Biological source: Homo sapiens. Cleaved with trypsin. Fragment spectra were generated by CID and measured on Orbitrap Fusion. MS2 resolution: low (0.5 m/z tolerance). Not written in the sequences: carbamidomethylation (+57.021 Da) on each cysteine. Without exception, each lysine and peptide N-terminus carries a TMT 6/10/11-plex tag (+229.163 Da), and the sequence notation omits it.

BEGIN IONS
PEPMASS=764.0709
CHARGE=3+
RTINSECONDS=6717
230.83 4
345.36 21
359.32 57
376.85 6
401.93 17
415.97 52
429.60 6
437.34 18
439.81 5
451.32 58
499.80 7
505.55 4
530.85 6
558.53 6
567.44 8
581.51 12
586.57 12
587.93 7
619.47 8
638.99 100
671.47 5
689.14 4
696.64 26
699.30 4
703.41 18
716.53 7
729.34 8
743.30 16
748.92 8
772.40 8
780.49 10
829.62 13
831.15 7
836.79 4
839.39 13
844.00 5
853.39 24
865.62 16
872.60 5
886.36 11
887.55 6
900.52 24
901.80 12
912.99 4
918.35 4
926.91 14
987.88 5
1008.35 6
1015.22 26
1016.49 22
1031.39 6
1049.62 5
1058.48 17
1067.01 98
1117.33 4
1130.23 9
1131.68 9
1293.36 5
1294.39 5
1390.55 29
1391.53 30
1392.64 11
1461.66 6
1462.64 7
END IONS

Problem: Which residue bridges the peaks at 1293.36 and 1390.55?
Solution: The spacing comes out at 97.19. That corresponds to proline (P), residue mass 97.05.

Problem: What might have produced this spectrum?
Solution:
1) KELAPYDENWFYTR (prob. 99%)

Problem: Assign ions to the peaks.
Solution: {"699.30": "b2-NH3+", "716.53": "b2+", "772.40": "y5+", "829.62": "b3+", "853.39": "b10++", "872.60": "a4+", "886.36": "y6+", "887.55": "y6+ M+1", "900.52": "b4+", "926.91": "b11++", "1015.22": "y7+", "1049.62": "b13-H2O++", "1058.48": "b13++", "1130.23": "y8+", "1293.36": "y9+", "1294.39": "y9+ M+1", "1390.55": "y10+", "1391.53": "y10+ M+1", "1461.66": "y11+", "1462.64": "y11+ M+1"}

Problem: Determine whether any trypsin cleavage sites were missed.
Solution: 1, C-terminal to K1.

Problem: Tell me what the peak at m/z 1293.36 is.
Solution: The signal at m/z 1293.36 corresponds to y9+, namely the last 9 residues (YDENWFYTR), charge 1+.